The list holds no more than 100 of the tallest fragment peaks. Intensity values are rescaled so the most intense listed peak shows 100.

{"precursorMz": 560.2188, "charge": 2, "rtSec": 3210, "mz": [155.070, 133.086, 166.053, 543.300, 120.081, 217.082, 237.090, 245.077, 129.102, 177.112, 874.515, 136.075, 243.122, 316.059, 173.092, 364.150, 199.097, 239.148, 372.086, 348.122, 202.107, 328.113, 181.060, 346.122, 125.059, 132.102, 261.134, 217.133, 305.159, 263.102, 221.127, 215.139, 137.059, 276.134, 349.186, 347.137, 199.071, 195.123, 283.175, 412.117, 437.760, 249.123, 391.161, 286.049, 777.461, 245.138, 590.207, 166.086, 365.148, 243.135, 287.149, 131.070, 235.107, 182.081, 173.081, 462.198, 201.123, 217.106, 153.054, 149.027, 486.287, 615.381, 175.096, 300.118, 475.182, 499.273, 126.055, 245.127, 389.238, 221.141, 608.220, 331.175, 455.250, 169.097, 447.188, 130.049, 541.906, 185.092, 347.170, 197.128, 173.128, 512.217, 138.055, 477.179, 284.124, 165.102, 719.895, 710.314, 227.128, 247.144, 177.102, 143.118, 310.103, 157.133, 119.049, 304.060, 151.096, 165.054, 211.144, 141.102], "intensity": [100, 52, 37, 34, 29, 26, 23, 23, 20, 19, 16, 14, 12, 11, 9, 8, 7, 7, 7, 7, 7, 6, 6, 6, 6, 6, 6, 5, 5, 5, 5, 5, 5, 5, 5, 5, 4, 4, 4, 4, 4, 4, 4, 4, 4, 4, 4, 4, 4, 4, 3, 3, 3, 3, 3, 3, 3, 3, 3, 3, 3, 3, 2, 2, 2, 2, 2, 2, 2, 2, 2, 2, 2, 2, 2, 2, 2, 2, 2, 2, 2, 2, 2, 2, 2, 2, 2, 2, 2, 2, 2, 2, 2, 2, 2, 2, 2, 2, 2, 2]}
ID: DETFDFQAM(ox) 99%
Mods: oxidation on M9; Theoretical neutral mass: 1118.4226 Da; Bond coverage: 6 of 8; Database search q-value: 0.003; From protein: Cytoplasmic dynein 1 heavy chain 1 (DYNC1H1, Q14204); Position in protein: 1933-1941; Taxon: Homo sapiens; Neutral mass: 1118.423 Da; Order taken from the database: D1-E2, F4-D5
Fragment assignments: y1 = 166.053; y2 = 237.090; y3 = 365.148; y4 = 512.217; b2 = 245.077; b3 = 346.122; b5 = 608.220; y2-CH4SO = 173.092; y3-H2O = 347.137; y3-NH3 = 348.122; y6-CH4SO = 710.314; b3-H2O = 328.113; b4-H2O = 475.182; b5-H2O = 590.207; a2 = 217.082; internal-FQA = 347.170; internal-TFD = 364.150; internal-DFQ = 391.161; internal-DFQA = 462.198; F immonium = 120.081

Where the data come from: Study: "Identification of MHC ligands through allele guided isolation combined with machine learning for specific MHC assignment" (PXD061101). In terms of species, the sample is from Homo sapiens. Conditions of this sample: strain: LP-1; material: cell line MHC class I immunopeptides; extract: sequential acetonitrile elution (mix). The analysis was done without digesting the sample with a protease. Instrument and fragmentation method: Q Exactive, HCD.